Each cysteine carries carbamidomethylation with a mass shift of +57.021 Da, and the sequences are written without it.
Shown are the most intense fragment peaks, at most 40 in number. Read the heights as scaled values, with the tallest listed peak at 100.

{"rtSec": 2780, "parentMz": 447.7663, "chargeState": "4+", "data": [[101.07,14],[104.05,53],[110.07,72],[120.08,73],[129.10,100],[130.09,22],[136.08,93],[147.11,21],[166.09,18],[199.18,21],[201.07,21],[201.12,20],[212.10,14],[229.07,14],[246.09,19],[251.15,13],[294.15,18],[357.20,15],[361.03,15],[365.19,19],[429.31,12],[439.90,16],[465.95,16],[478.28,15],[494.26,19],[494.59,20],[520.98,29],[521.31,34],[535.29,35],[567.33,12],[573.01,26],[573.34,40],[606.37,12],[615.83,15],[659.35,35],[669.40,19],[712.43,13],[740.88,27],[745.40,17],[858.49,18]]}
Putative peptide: AGVHIKLPNLGKHEKF (confident, 99%)
Modifications: none
Chemical formula: C83H134N24O20
Theoretical neutral mass: 1787.0206 Da
Precursor error: +8.6 ppm
Backbone bonds with an ion: 9 of 15
Species: Homo sapiens
Residues whose order the peaks leave open: G2-V3, P8-N9, G11-K15
Explained peaks: a2 = 101.07; immonium H = 110.07; immonium F = 120.08; y1 = 166.09; int. GVH = 294.15; y9³⁺ = 357.20; b4 = 365.19; b5 = 478.28; y13³⁺ = 520.98; y13³⁺ M+1 = 521.31; y9²⁺ = 535.29; y15³⁺ = 573.01; y15³⁺ M+1 = 573.34; b6 = 606.37; y12²⁺ = 712.43; y6 = 745.40; y7 = 858.49

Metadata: The sample comes from Homo sapiens. Experimental condition: extract: whole proteome; method: triplex SILAC (light/medium/heavy), basic reversed-phase fractionation, Q Exactive; silac mix: light DMSO, medium lenalidomide 1 uM, heavy lenalidomide 10 uM; fraction: 19. Peptides were fragmented with HCD.